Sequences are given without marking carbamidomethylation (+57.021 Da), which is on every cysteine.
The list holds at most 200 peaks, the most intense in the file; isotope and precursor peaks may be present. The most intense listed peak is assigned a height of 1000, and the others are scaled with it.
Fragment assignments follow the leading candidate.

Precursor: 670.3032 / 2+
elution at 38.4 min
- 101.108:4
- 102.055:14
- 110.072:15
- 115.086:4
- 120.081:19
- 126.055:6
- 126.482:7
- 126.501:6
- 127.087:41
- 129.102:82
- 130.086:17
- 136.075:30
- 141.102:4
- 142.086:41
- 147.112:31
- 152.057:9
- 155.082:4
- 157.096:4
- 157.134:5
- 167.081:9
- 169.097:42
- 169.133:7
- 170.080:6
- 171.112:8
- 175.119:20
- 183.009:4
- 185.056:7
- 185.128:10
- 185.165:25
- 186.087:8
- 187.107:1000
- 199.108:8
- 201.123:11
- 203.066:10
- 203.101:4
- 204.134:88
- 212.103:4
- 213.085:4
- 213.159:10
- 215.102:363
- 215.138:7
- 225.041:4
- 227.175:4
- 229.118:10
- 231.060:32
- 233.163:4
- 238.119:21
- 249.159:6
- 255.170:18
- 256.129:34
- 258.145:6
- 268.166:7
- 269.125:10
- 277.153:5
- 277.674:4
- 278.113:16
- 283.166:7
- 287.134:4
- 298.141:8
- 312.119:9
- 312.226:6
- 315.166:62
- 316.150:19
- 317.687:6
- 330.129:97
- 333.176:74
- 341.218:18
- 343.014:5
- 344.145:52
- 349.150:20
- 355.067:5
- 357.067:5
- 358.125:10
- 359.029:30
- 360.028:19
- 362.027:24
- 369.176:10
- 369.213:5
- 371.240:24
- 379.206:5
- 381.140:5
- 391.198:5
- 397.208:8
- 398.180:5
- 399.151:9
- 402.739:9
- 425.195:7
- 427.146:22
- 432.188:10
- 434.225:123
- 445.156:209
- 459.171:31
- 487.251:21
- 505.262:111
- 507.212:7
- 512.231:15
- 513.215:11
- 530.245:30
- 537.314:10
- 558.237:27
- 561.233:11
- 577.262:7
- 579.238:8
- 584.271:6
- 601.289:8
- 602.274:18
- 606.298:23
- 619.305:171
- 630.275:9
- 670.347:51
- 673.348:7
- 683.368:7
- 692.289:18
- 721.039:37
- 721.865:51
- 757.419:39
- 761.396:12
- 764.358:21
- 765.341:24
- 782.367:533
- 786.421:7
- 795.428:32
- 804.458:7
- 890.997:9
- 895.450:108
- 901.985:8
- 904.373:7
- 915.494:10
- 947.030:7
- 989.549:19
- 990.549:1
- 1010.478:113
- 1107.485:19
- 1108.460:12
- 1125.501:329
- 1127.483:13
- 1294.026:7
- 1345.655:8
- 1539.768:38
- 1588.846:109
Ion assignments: a2 at 187.107, y7 at 782.367, b2 at 215.102, y10 at 1125.501, b4 at 445.156, y6 at 619.305, y4 at 434.225, y9 at 1010.478, y5 at 505.262, y8 at 895.450, b3 at 330.129, y2 at 204.134, y1-H2O at 129.102, y3 at 333.176, y3-H2O at 315.166, int(DDI) at 344.145, int(DD) at 231.060, y1 at 147.112, a5 at 530.245, imm Y at 136.075, b5 at 558.237, y7-NH3 at 765.341, b4-H2O at 427.146, y7-H2O at 764.358, y5-H2O at 487.251, int(YNA) at 349.150, y10-H2O at 1107.485, y3-NH3 at 316.150, y6-NH3 at 602.274, y1-NH3 at 130.086, int(YN) at 278.113, imm E at 102.055, int(DI-CO) at 201.123, int(NAT-H2O) at 269.125, int(DD-CO) at 203.066, int(DI) at 229.118, b3-H2O at 312.119, int(NA) at 186.087, y6-H2O at 601.289, int(DDIY) at 507.212, int(IY-CO) at 249.159, int(IYN) at 391.198, int(IY) at 277.153, int(NAT) at 287.134, imm K at 101.108
Possible sequences:
#1 DVDDIYNATEGK [0.99]
Modifications: none
Precursor mass error: -1.6 ppm
Intensity explained: 75%
Protein: Annexin (SMACR_07326, A0A8S8ZIC3)
Position in protein: 432-443
Taxon: Sordaria macrospora

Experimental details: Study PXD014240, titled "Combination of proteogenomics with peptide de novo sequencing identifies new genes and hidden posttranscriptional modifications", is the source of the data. Material from Sordaria macrospora was analysed. Recorded for this sample: strain: R19027 (wild type); genotype: wild type; genome: PRJNA391581; material: mycelium; time: 7 days; medium: BMM liquid medium; method: trypsin digestion, pH 8. Proteolytic enzyme: trypsin.